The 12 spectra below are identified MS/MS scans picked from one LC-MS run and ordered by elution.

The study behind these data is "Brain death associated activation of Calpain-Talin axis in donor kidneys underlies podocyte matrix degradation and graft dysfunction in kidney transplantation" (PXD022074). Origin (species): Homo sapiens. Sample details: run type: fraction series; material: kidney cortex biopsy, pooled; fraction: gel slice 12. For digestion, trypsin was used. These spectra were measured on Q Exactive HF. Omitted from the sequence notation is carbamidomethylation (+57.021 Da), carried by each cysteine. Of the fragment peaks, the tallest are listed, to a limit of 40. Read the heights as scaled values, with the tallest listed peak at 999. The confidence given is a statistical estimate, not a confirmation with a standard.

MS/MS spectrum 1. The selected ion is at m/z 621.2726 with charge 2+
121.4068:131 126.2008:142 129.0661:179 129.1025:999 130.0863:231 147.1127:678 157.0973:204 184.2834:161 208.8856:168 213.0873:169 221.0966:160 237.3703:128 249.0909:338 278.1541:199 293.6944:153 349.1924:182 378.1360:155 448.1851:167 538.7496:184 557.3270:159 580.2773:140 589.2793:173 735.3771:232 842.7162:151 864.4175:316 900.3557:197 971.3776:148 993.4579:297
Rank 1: M[Oxidation]TEEEEKAMK (0.99)
Theoretical neutral mass: 1240.5315 Da | Precursor error: -0.7 ppm | Matched intensity: 63% | Organism: Homo sapiens | Stretches of unproven order: M1-T2, E5-K7
Interpreted peaks: 129.1025 = y1-H2O, 130.0863 = y1-NH3, 147.1127 = y1, 221.0966 = a2, 249.0909 = b2, 278.1541 = y2, 349.1924 = y3, 378.1360 = b3, 538.7496 = y9-H2O^2, 589.2793 = precursor-CH4SO^2, 735.3771 = y6, 864.4175 = y7, 993.4579 = y8

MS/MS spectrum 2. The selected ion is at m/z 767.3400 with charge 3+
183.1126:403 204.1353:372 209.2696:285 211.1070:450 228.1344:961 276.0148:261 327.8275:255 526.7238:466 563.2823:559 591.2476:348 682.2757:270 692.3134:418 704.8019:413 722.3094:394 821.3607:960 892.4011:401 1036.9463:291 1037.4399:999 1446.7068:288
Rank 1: LNPHRESDGASDEAEESGSQGK (0.90)
Theoretical neutral mass: 2298.9949 Da | Precursor error: +1.4 ppm | Matched intensity: 55% | Organism: Homo sapiens | Stretches of unproven order: L1-N2, P3-E13, S17-Q20, G21-K22
Interpreted peaks: 204.1353 = y2, 211.1070 = b2-NH3, 228.1344 = b2, 563.2823 = y6, 692.3134 = y7, 704.8019 = b13^2, 821.3607 = y8, 892.4011 = y9, 1036.9463 = y20^2

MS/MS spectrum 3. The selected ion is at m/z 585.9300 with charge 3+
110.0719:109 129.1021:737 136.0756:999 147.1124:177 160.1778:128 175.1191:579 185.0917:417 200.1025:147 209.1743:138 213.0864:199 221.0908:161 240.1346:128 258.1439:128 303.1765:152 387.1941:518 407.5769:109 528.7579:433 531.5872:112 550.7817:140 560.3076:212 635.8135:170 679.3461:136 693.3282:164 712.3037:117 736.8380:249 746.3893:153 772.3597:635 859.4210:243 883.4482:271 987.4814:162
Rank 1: DPASDQMQHWKEQR (0.90)
Theoretical neutral mass: 1754.7795 Da | Precursor error: -6.4 ppm | Matched intensity: 44% | Organism: Homo sapiens | Stretches of unproven order: D1-P2, Q6-Q8, K11-E12
Interpreted peaks: 110.0719 = imm H, 175.1191 = y1, 185.0917 = a2, 213.0864 = b2, 240.1346 = internal KE-H2O, 258.1439 = internal KE, 303.1765 = y2, 560.3076 = y4, 635.8135 = y9^2, 693.3282 = y10^2, 736.8380 = y11^2, 746.3893 = y5, 772.3597 = y12^2, 883.4482 = y6

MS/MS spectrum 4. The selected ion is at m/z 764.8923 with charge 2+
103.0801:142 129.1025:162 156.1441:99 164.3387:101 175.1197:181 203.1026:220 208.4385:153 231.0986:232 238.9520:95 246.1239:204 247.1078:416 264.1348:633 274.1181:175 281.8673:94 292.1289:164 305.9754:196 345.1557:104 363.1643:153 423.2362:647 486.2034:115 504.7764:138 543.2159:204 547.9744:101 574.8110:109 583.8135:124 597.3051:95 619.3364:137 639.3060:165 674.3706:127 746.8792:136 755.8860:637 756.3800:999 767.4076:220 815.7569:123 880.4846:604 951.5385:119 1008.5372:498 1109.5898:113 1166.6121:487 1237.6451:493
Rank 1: QYAGTGALKTDFTR (0.99)
Theoretical neutral mass: 1527.7682 Da | Precursor error: +1.2 ppm | Matched intensity: 70% | Organism: Homo sapiens | Stretches of unproven order: Q1-Y2, T10-D11, F12-T13
Interpreted peaks: 175.1197 = y1, 264.1348 = a2, 274.1181 = b2-H2O, 292.1289 = b2, 345.1557 = b3-H2O, 363.1643 = b3, 423.2362 = y3, 504.7764 = y9^2, 574.8110 = y11-H2O^2, 583.8135 = y11^2, 619.3364 = y12^2, 639.3060 = y5, 755.8860 = precursor-H2O^2, 756.3800 = precursor-NH3^2, 767.4076 = y6, 880.4846 = y7, 951.5385 = y8, 1008.5372 = y9, 1109.5898 = y10, 1166.6121 = y11, 1237.6451 = y12

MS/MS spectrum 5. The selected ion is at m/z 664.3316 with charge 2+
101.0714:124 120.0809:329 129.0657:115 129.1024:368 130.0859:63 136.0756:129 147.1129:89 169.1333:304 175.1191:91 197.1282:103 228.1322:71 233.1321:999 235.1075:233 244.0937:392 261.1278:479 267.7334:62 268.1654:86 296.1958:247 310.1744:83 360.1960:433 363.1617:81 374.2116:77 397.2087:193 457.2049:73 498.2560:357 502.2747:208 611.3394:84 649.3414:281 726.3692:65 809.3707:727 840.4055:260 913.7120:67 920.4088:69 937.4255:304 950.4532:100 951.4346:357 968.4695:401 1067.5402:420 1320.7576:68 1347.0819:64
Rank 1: M[Oxidation]LVQNDITSYK (0.99)
Theoretical neutral mass: 1326.6490 Da | Precursor error: -0.2 ppm | Matched intensity: 61% | Organism: Homo sapiens | Stretches of unproven order: M1-L2
Interpreted peaks: 101.0714 = imm Q, 129.1024 = y1-H2O, 130.0859 = y1-NH3, 136.0756 = imm Y, 147.1129 = y1, 197.1282 = b2-CH4SO, 228.1322 = internal VQ, 233.1321 = a2, 261.1278 = b2, 296.1958 = b3-CH4SO, 310.1744 = y2, 360.1960 = b3, 397.2087 = y3, 457.2049 = internal VQND, 498.2560 = y4, 611.3394 = y5, 726.3692 = y6, 840.4055 = y7, 950.4532 = y8-H2O, 951.4346 = y8-NH3, 968.4695 = y8, 1067.5402 = y9
Probable co-eluting peptide: GADFQCFQQAR/2 at m/z 664.30, with 129.0657 = b2, 175.1191 = y1, 244.0937 = b3, 502.2747 = y4, 649.3414 = y5, 809.3707 = y6, 937.4255 = y7

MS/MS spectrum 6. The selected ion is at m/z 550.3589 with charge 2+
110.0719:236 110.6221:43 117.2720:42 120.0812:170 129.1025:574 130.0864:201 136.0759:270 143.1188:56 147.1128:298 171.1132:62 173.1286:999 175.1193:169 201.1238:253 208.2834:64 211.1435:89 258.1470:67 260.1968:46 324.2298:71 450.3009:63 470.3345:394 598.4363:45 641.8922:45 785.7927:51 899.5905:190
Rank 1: SLSTLKPLLK (0.99)
Theoretical neutral mass: 1098.7012 Da | Precursor error: +1.8 ppm | Matched intensity: 72% | Organism: Homo sapiens | Stretches of unproven order: S1-L2, S3-L5, P7-L8
Interpreted peaks: 129.1025 = y1-H2O, 130.0864 = y1-NH3, 147.1128 = y1, 173.1286 = a2, 201.1238 = b2, 211.1435 = internal PL, 260.1968 = y2, 324.2298 = internal PLL, 450.3009 = y8^2, 470.3345 = y4, 598.4363 = y5, 899.5905 = y8

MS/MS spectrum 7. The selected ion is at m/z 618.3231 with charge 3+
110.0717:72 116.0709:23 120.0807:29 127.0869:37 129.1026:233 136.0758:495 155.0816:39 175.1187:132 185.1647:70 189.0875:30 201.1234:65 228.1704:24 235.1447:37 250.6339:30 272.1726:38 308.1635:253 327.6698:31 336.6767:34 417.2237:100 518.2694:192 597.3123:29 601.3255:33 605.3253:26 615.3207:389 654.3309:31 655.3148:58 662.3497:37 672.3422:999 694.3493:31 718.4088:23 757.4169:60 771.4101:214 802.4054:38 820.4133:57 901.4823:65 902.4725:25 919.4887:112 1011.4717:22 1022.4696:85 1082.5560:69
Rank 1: VKYVDLGGSYVGPTQNR (0.98)
Theoretical neutral mass: 1851.9479 Da | Precursor error: -0.2 ppm | Matched intensity: 79% | Organism: Homo sapiens | Stretches of unproven order: V1-K2, Y3-D5, G7-S9, Q15-N16
Interpreted peaks: 127.0869 = internal GP-CO, 136.0758 = imm Y, 155.0816 = internal GP, 175.1187 = y1, 228.1704 = b2, 250.6339 = y4-H2O^2, 308.1635 = y5^2, 327.6698 = y6-H2O^2, 336.6767 = y6^2, 417.2237 = y3, 518.2694 = y4, 597.3123 = y5-H2O, 605.3253 = b5, 615.3207 = y5, 654.3309 = y6-H2O, 655.3148 = y6-NH3, 672.3422 = y6, 718.4088 = b6, 757.4169 = b7-H2O, 771.4101 = y7, 901.4823 = b9-H2O, 919.4887 = b9, 1082.5560 = b10

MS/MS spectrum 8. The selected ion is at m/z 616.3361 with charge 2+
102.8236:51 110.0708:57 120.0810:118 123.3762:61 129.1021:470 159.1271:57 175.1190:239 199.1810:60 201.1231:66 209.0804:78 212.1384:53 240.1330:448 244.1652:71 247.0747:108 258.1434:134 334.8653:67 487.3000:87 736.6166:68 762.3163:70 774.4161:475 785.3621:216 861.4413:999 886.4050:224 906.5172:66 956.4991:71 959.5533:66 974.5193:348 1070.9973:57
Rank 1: GSILSGTELQAR (0.90)
Theoretical neutral mass: 1230.6568 Da | Precursor error: +0.7 ppm | Matched intensity: 59% | Organism: Homo sapiens | Stretches of unproven order: G1-I3, G6-E8, L9-A11
Interpreted peaks: 175.1190 = y1, 201.1231 = internal SI, 240.1330 = b3-H2O, 258.1434 = b3, 487.3000 = y4, 774.4161 = y7, 861.4413 = y8, 956.4991 = y9-H2O, 974.5193 = y9

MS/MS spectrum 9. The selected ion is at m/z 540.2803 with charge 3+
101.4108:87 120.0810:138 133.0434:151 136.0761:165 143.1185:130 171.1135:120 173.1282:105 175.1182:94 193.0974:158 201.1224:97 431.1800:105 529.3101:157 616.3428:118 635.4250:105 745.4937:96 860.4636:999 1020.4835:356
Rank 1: LGLDSLCPFSPKER (0.90)
Theoretical neutral mass: 1617.8185 Da | Precursor error: +0.4 ppm | Matched intensity: 77% | Organism: Homo sapiens | Stretches of unproven order: L1-G2, L3-L6, P8-F9, P11-E13
Interpreted peaks: 120.0810 = imm F, 133.0434 = imm C(cam), 143.1185 = a2, 171.1135 = b2, 173.1282 = internal SL-CO, 175.1182 = y1, 201.1224 = internal SL, 529.3101 = y4, 616.3428 = y5, 860.4636 = y7, 1020.4835 = y8

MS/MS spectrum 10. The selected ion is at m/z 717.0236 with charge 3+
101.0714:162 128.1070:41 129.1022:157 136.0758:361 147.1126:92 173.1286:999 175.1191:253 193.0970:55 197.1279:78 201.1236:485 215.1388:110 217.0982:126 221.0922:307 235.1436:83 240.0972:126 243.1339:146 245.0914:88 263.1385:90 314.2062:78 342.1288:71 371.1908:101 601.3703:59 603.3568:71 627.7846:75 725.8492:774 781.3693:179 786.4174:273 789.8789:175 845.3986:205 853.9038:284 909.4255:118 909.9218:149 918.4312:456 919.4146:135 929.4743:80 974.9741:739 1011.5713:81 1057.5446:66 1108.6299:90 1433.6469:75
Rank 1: TVIEQQPVLCEVFCRDR (0.90)
Theoretical neutral mass: 2148.0456 Da | Precursor error: +1.6 ppm | Matched intensity: 70% | Stretches of unproven order: T1-V2, P7-V8, L9-D16
Interpreted peaks: 101.0714 = imm Q, 173.1286 = a2, 175.1191 = y1, 197.1279 = internal PV, 201.1236 = b2, 215.1388 = internal IE-CO, 243.1339 = internal IE, 314.2062 = b3, 371.1908 = internal IEQ, 627.7846 = y9^2, 725.8492 = y11^2, 781.3693 = y12-NH3^2, 789.8789 = y12^2, 845.3986 = y13-NH3^2, 853.9038 = y13^2, 909.4255 = y14-H2O^2, 909.9218 = y14-NH3^2, 918.4312 = y14^2, 974.9741 = y15^2, 1433.6469 = y11-NH3

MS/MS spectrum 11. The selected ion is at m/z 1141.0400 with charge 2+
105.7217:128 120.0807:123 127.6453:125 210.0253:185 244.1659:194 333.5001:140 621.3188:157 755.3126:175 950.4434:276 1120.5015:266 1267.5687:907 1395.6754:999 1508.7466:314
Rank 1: SFFGGNYIKFTEEEEQLSR (0.90)
Theoretical neutral mass: 2280.0699 Da | Precursor error: -1.9 ppm | Matched intensity: 52% | Organism: Homo sapiens | Stretches of unproven order: S1-F3, G4-Y7, I8-K9, T11-R19
Interpreted peaks: 120.0807 = imm F, 755.3126 = b7-H2O, 950.4434 = y16^2, 1120.5015 = y9, 1267.5687 = y10, 1508.7466 = y12

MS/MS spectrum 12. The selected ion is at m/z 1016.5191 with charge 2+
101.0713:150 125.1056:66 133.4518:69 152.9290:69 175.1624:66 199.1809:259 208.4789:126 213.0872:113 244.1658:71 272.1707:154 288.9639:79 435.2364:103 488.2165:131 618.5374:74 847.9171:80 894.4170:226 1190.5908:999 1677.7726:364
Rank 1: LLQPDFQPVCASQLYPR (0.90)
Theoretical neutral mass: 2031.0248 Da | Precursor error: -0.6 ppm | Matched intensity: 78% | Organism: Homo sapiens | Stretches of unproven order: L1-Q3, P4-Q7, P8-L14, P16-R17
Interpreted peaks: 101.0713 = imm Q, 199.1809 = a2, 213.0872 = internal PD, 272.1707 = y2, 435.2364 = y3, 488.2165 = internal QPDF, 894.4170 = y15-H2O^2, 1190.5908 = y10, 1677.7726 = y14